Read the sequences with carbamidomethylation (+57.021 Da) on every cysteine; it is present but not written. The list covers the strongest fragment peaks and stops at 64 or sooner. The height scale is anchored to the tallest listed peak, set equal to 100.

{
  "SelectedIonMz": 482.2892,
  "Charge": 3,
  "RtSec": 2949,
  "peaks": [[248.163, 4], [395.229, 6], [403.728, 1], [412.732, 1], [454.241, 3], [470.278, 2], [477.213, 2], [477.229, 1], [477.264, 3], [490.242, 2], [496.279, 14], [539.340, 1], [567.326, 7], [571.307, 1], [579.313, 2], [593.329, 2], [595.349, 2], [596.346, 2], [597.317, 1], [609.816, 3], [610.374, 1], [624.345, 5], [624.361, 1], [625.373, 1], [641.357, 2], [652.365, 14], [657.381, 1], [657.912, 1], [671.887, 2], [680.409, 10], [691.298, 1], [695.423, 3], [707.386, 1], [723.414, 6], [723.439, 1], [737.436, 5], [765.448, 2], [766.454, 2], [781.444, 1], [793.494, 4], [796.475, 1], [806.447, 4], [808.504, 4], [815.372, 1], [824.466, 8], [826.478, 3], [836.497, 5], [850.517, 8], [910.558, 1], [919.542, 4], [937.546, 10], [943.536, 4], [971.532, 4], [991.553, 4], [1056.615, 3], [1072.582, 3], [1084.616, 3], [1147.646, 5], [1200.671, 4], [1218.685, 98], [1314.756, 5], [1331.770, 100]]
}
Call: LLARPELGVTFTK
ID confidence: 99%
Runners-up: none close
Precursor error: +0.6 ppm
Matched intensity: 70%
Bonds covered: 10 of 12
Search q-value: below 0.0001
Residues whose order the peaks leave open: P5-E6, T12-K13
Marked peaks: y2 at 248.16 | y3 at 395.23 | internal-ARPE at 454.24 | y4 at 496.28 | y5 at 595.35 | b12-NH3++ at 641.36 | y6 at 652.37 | y12-H2O++ at 657.38 | b6 at 680.41 | y7 at 765.45 | b7 at 793.49 | b8 at 850.52 | y9 at 991.55 | y10 at 1147.65 | y11-H2O at 1200.67 | y11 at 1218.69 | y12-NH3 at 1314.76 | y12 at 1331.77

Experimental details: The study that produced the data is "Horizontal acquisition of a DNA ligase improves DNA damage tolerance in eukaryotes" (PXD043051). Biological source: Adineta vaga. Peptides were generated by digestion with trypsin. Mass spectrometer: timsTOF Pro.